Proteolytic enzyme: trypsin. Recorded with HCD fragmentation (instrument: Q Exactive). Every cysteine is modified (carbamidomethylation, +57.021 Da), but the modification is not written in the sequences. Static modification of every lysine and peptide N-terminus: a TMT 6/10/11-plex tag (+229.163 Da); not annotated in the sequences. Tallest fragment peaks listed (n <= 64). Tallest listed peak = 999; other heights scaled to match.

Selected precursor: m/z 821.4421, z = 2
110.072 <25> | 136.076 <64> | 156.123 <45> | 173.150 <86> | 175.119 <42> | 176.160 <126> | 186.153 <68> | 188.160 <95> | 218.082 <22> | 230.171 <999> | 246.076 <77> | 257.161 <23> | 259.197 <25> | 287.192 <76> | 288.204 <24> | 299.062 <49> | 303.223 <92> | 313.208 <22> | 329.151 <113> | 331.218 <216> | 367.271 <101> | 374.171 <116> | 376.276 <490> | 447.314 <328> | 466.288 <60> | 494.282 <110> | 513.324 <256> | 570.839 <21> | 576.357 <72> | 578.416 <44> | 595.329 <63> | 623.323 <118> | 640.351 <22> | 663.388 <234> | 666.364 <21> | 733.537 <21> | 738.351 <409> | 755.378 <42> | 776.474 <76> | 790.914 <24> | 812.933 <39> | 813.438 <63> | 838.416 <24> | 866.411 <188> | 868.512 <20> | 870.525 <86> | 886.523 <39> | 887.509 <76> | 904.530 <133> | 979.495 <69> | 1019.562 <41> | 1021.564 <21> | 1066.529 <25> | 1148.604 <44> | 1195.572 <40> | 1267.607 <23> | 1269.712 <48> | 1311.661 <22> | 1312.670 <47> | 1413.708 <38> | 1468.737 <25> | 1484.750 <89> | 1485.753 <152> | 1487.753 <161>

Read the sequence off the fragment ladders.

The neutral mass calculated from the precursor m/z 821.4421 and charge 2+ is 1640.870 Da.

y series, read from the C-terminus, starting from water plus a proton (19.018):
y1 376.276: +357.258 = K(+229.16)
y2 447.314: +71.038 = A
y3 576.357: +129.043 = E
y4 663.388: +87.031 = S
y5 776.474: +113.086 = L/I
y6 904.530: +128.056 = Q
y7 1019.562: +115.032 = D
y8 1148.604: +129.042 = E
y9 1311.661: +163.057 = Y
Intact peptide (MH+) less the final y ion: 330.22 = T with the terminal +229.16

b series, read from the N-terminus, starting from a proton (1.007):
b1 331.218: +330.211 = T with the terminal +229.16
b2 494.282: +163.064 = Y
b3 623.323: +129.041 = E
b4 738.351: +115.028 = D
b5 866.411: +128.060 = Q
b6 979.495: +113.084 = L/I
b7 1066.529: +87.034 = S
b8 1195.572: +129.043 = E
Subtract the last b ion from the whole peptide (MH+, less water): 428.29 = a mass that would fit A + K(+229.16)

Peptide matched to the spectrum: TYEDQLSEAK, computed mass 1640.866 Da. The masses do not tell L from I, so that choice is not read from the ladders.

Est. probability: 99%
Assigned peaks: 136.08 [Imm-Y], 230.17 [intact tag], 303.22 [a1], 331.22 [b1], 376.28 [y1], 447.31 [y2], 466.29 [a2], 494.28 [b2], 576.36 [y3], 595.33 [a3], 623.32 [b3], 663.39 [y4], 738.35 [b4], 776.47 [y5], 812.93 [parent-NH3^2], 813.44 [parent-NH3^2 isotope], 838.42 [a5], 866.41 [b5], 886.52 [y6-H2O], 887.51 [y6-NH3], 904.53 [y6], 979.50 [b6], 1019.56 [y7], 1066.53 [b7], 1148.60 [y8], 1195.57 [b8], 1311.66 [y9]